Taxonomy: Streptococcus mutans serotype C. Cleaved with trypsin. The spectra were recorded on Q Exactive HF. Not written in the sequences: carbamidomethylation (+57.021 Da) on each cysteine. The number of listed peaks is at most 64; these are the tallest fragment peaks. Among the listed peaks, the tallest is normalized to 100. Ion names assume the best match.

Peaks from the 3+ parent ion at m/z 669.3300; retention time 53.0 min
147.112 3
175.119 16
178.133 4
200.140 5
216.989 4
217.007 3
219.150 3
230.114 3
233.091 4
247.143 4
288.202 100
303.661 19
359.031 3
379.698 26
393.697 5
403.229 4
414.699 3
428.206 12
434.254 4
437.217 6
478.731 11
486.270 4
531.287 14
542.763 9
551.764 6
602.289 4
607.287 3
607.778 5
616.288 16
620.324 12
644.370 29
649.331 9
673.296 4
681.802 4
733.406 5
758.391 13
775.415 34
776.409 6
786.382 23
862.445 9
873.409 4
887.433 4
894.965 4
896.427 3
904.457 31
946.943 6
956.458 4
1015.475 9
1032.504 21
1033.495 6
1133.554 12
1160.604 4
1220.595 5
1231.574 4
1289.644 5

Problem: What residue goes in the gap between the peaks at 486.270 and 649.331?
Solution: The gap comes to 163.061. The residue that fits is tyrosine (Y), residue mass 163.063.

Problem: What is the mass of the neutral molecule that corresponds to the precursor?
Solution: The neutral mass is 2004.968 Da, from (m/z − 1.00728) × 3.

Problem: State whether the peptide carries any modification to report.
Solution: No modifications to list.

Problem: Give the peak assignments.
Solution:
| m/z | ion |
|---|---|
| 175.119 | y1 +R |
| 288.202 | y2 +L |
| 403.229 | y3 +D |
| 531.287 | y4 +Q |
| 644.370 | y5 +L |
| 775.415 | y6 +M |
| 904.457 | y7 +E |
| 1032.504 | y8 +Q |
| 1133.554 | y9 +T |
| 1220.595 | y10 +S |
| 896.427 | y14^2 |
| 946.943 | y15^2 +T |
| 486.270 | b4 |
| 649.331 | b5 +Y |
| 786.382 | b6 +H |
| 393.697 | b6^2 |
| 873.409 | b7 +S |
| 437.217 | b7^2 |
| 551.764 | b9^2 +TQ |
| 1231.574 | b10 +E |
| 616.288 | b10^2 |
| 681.802 | b11^2 +M |
| 758.391 | y6-NH3 |
| 379.698 | y6-NH3^2 |
| 887.433 | y7-NH3 |
| 1015.475 | y8-NH3 |
| 602.289 | y10-NH3^2 |
| 428.206 | b7-H2O^2 |
| 956.458 | b8-H2O |
| 478.731 | b8-H2O^2 |
| 542.763 | b9-H2O^2 |
| 607.287 | b10-H2O^2 |
| 607.778 | b10-NH3^2 |
| 673.296 | b11-NH3^2 |
| 230.114 | int TQ |

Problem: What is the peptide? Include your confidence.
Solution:
1. LTDRYHSTQEMLQDLR (99%)

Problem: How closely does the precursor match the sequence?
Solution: Taking 669.3302 as the calculated m/z, the error equals -0.3 ppm.